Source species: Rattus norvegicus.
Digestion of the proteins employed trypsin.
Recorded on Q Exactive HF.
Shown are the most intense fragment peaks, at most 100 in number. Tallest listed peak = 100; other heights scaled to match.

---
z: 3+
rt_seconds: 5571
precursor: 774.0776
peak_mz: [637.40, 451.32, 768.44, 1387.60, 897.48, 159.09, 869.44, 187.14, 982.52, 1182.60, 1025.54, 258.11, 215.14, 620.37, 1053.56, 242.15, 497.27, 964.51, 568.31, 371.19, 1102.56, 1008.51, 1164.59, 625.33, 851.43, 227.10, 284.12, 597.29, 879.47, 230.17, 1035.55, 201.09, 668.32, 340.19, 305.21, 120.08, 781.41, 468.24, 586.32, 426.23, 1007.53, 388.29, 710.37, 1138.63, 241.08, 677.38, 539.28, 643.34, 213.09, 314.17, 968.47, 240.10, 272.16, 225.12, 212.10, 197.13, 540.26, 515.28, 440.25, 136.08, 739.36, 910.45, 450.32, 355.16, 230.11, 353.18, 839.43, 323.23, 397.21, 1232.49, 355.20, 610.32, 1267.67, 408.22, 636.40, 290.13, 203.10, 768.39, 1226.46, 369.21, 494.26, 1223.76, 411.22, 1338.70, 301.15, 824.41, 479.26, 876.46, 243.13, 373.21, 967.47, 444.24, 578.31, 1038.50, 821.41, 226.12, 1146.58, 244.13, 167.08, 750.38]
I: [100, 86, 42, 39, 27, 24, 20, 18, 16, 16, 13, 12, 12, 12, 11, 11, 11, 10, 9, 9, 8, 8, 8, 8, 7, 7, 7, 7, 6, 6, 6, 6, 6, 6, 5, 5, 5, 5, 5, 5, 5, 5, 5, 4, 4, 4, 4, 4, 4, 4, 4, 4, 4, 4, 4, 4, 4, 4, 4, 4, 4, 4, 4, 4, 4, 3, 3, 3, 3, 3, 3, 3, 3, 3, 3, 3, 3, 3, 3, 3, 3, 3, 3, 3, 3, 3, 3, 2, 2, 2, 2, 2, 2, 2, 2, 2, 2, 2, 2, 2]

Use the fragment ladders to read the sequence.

Precursor m/z 774.0776 at 3+ works out to 2319.211 Da neutral mass.

From the C-terminus, the y series, with water plus one proton (19.018) as its origin:
y1 451.32: +432.30 = K(+304.21)
y2 637.40: +186.08 = W
y3 768.44: +131.04 = M
y4 897.48: +129.04 = E
y5 1025.54: +128.06 = Q
y6 1138.63: +113.09 = L/I
y7 1267.67: +129.04 = E
y8 1338.70: +71.03 = A
MH+ - last y ion: 981.52 = a gap of unknown composition

We read the b series from the N-terminus, starting from a proton (1.007):
b2 215.14: +214.13 = a gap that fits L/I + T (order open)
b3 272.16: +57.02 = G
b4 373.21: +101.05 = T
b5 444.24: +71.03 = A
b6 515.28: +71.04 = A
b7 586.32: +71.04 = A
b8 643.34: +57.02 = G
b10 869.44: +226.10 = a gap that fits E + P (order open)
b11 982.52: +113.08 = L/I
b12 1053.56: +71.04 = A
b13 1182.60: +129.04 = E

These singly charged ions give only part of the sequence: [214.13]GTAAAG[226.10]LAELQEMWK(tmtpro). Read L as L or I.

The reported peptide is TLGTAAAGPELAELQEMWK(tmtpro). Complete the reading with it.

- TL: calculated 214.132, observed 214.13
- PE: calculated 226.095, observed 226.10
The whole peptide comes to 2319.211 Da, against 2319.211 measured.

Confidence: 99%
Marked peaks:
| m/z | ion |
|---|---|
| 159.09 | immonium W |
| 187.14 | a2 |
| 197.13 | b2-H2O |
| 201.09 | int(AE) |
| 212.10 | int(GTA-H2O) |
| 215.14 | b2 |
| 225.12 | int(EL-H2O) |
| 226.12 | int(AGP) |
| 227.10 | int(PE) |
| 230.11 | int(GTA) |
| 240.10 | int(QE-H2O) |
| 242.15 | int(LQ) |
| 243.13 | int(EL) |
| 244.13 | int(TAA) |
| 258.11 | int(QE) |
| 272.16 | b3 |
| 284.12 | int(GPE) |
| 301.15 | int(GTAA) |
| 305.21 | tag ion |
| 314.17 | int(ELA) |
| 340.19 | int(PEL) |
| 353.18 | int(ELQ-H2O) |
| 355.16 | int(AGPE) |
| 355.20 | b4-H2O |
| 371.19 | int(ELQ) |
| 373.21 | b4 |
| 397.21 | int(GPEL) |
| 411.22 | int(PELA) |
| 426.23 | b5-H2O |
| 444.24 | b5 |
| 451.32 | y1 |
| 497.27 | b6-H2O |
| 515.28 | b6 |
| 540.26 | int(PELAE) |
| 568.31 | b7-H2O |
| 586.32 | b7 |
| 620.37 | y2-NH3 |
| 625.33 | b8-H2O |
| 637.40 | y2 |
| 643.34 | b8 |
| 768.44 | y3 |
| 851.43 | b10-H2O |
| 869.44 | b10 |
| 879.47 | y4-H2O |
| 897.48 | y4 |
| 964.51 | b11-H2O |
| 982.52 | b11 |
| 1007.53 | y5-H2O |
| 1008.51 | y5-NH3 |
| 1025.54 | y5 |
| 1035.55 | b12-H2O |
| 1053.56 | b12 |
| 1138.63 | y6 |
| 1164.59 | b13-H2O |
| 1182.60 | b13 |
| 1267.67 | y7 |
| 1338.70 | y8 |